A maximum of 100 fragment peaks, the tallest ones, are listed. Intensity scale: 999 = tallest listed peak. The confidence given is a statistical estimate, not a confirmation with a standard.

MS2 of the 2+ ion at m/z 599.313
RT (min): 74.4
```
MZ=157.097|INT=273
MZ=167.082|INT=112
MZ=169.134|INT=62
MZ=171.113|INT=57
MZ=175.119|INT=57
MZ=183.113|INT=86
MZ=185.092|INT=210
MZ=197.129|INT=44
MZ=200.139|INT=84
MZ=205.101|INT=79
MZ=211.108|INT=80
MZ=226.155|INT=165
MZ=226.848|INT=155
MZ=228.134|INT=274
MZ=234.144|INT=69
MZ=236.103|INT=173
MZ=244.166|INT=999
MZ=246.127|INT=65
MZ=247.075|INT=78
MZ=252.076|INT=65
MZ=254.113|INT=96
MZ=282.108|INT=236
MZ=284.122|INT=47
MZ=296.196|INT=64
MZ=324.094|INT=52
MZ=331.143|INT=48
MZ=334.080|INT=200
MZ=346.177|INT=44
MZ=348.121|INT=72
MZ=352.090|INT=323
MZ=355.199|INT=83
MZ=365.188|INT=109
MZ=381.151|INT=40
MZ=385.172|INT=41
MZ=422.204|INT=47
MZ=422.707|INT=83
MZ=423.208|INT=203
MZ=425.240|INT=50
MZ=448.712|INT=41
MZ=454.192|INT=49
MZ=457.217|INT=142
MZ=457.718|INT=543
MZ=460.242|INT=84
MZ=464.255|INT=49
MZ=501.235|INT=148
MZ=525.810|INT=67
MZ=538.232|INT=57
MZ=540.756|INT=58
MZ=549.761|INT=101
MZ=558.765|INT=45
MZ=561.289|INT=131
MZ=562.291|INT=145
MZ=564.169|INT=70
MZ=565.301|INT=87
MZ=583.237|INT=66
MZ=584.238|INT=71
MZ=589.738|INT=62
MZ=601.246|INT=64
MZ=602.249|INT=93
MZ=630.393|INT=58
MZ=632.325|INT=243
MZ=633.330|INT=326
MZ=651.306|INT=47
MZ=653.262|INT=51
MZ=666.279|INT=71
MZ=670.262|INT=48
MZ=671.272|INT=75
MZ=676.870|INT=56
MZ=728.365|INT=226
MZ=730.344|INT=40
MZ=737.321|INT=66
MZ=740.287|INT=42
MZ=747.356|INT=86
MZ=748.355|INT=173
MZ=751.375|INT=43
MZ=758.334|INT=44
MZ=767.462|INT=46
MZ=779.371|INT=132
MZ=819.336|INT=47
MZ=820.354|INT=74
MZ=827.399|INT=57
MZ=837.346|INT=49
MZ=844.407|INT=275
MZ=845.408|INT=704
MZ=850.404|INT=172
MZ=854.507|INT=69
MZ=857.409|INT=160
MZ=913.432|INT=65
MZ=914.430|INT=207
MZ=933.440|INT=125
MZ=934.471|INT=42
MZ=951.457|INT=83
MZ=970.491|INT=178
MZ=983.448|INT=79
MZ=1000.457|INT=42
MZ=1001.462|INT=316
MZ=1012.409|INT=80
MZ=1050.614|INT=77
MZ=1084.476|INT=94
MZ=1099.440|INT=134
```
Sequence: LNLEYTVMSK
Confidence in the match: very likely
Chemical formula: C53H88N12O17S | Backbone bonds with an ion: 7 of 9 | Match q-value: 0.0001 | Source protein: Glutamine--tRNA ligase (glnS, Q8X9H8) | Position in protein: 262-271 | Protein's organism: Escherichia coli | Stretches of unproven order: L1-N2, S9-K10
Fragment matches: 633.330 is b5, 228.134 is b2, 728.365 is y6, 970.491 is y8, 857.409 is y7, 365.188 is y3, 565.301 is y5, 200.139 is a2, 211.108 is b2-17, 234.144 is y2, 464.255 is y4

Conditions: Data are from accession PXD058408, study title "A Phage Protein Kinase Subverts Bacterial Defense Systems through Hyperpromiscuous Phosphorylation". Organism(s): Escherichia coli. Sample conditions: material: cells. The protease used was trypsin. Frag. method: HCD.